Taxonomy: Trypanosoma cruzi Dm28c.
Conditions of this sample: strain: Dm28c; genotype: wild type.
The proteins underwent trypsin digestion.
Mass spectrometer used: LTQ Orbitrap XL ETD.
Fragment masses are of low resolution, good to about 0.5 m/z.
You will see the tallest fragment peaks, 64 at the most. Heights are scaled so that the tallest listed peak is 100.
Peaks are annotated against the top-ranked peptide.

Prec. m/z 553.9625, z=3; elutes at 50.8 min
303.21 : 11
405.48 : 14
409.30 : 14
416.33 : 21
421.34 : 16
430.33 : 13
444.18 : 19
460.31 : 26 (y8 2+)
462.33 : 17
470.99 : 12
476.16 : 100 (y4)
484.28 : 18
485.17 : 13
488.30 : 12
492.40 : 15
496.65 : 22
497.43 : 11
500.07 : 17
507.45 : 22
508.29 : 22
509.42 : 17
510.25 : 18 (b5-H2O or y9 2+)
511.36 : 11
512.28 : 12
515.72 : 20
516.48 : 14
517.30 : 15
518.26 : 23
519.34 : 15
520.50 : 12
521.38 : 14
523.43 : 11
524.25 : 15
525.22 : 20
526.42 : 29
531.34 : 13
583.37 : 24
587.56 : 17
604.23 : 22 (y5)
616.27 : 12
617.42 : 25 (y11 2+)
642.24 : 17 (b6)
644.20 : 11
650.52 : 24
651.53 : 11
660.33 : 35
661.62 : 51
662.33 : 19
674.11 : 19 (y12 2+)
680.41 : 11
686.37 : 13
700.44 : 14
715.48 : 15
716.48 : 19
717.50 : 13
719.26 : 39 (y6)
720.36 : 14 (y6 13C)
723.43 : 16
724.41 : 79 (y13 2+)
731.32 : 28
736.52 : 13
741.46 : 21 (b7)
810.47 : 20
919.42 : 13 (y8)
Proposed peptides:
1. LVTITNVSLDQPGM[Oxidation]R	firm, 98%
Modified residues: oxidation on M14 | Elemental formula: C70H122N20O24S | Calculated mass: 1658.8662 Da | Mass error: -0.3 ppm | Matched intensity: 30% | Bonds covered: 8 of 14 | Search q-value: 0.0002 | Protein's organism: Trypanosoma cruzi